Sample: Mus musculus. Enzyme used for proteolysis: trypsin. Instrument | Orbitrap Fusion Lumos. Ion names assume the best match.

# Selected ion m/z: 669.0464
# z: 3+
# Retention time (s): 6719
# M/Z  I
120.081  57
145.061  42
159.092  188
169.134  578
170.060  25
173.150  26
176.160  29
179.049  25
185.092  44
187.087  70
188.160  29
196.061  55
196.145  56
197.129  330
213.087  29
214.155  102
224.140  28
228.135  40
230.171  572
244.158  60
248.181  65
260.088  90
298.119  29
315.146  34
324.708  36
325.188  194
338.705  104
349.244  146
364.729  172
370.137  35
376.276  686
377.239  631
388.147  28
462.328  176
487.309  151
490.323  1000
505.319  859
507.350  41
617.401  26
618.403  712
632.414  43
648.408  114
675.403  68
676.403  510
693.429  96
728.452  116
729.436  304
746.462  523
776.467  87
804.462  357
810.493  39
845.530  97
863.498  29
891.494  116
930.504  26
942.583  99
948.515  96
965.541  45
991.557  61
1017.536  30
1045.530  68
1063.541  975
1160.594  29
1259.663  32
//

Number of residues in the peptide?
Number of residues: 13.

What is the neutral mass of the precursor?
By the relation M = (m/z − 1.00728) × 3, M is 2004.117 Da.

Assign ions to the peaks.
y1 +K(tmt) 376.28, y2 +E 505.32, y3 +L 618.40, y4 +Q 746.46, y5 +V 845.53, y6 +P 942.58, b1 +(tmt)-F 377.24, b2 +I 490.32, b3 +W 676.40, b4 +Q 804.46, b5 +S 891.49, b6 +G 948.52, b7 +D 1063.54, b8 +P 1160.59, b9 +V 1259.66, y2-H2O 487.31, y2-H2O++ 244.16, y4-H2O 728.45, y4-NH3 729.44, y4-H2O++ 364.73, b6-H2O 930.50, b7-H2O 1045.53, a1 349.24, a2 462.33, a3 648.41, a4 776.47, a5 863.50, SG internal 145.06, PV-CO internal 169.13, DP-CO internal 185.09, PV internal 197.13, DP internal 213.09, VQ internal 228.14, SGD internal 260.09, WQ internal 315.15, PVQ internal 325.19, QSGD internal 388.15, imm(F) 120.08, imm(W) 159.09, tag ion 230.17

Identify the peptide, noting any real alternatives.
(tmt)-FIWQSGDPVQLEK(tmt) - confident

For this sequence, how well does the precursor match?
By calculation the m/z is 669.0435, which means an error of +4.4 ppm.